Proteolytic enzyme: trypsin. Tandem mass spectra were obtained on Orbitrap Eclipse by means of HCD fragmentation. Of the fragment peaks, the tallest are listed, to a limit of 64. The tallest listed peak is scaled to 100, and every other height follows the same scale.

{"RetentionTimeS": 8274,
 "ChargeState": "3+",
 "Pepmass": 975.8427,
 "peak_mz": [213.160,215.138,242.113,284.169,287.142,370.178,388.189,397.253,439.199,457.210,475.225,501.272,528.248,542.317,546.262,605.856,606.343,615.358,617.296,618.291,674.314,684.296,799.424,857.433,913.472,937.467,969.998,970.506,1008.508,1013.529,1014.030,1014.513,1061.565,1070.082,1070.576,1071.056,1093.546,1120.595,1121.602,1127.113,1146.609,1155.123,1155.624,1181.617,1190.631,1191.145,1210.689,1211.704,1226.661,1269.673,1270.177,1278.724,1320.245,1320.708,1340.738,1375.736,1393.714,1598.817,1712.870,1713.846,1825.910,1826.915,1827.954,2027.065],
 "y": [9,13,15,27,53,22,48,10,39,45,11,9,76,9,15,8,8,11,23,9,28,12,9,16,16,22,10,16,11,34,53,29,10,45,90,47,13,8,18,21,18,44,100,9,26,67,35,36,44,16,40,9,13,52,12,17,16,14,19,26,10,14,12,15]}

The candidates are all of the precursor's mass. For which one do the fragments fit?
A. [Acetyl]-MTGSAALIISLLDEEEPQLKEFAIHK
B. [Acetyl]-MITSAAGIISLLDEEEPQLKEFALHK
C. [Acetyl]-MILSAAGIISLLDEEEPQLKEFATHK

Answer B: [Acetyl]-MITSAAGIISLLDEEEPQLKEFALHK. Ion types: b and y; matched: 13 for A, 21 for B and 6 for C.

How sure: 99%
Interpreted peaks:
215.138 int. IT
284.169 y2
287.142 b2
370.178 b3-H2O
388.189 b3
397.253 y3
457.210 b4-H2O
475.225 b4
528.248 b5-H2O
546.262 b5
605.856 y10 2+
615.358 y5
617.296 b6
674.314 b7
799.424 y13 2+
913.472 y15 2+
969.998 y16 2+
970.506 y16 2+ M+1
1013.529 y17 2+
1014.030 y17 2+ M+1
1061.565 y18-NH3 2+
1070.082 y18 2+
1070.576 y18 2+ M+1
1146.609 y20-NH3 2+
1155.123 y20 2+
1155.624 y20 2+ M+1
1181.617 y21-H2O 2+
1190.631 y21 2+
1210.689 y10
1269.673 y23 2+
1270.177 y23 2+ M+1
1712.870 y14
1825.910 y15
1826.915 y15 M+1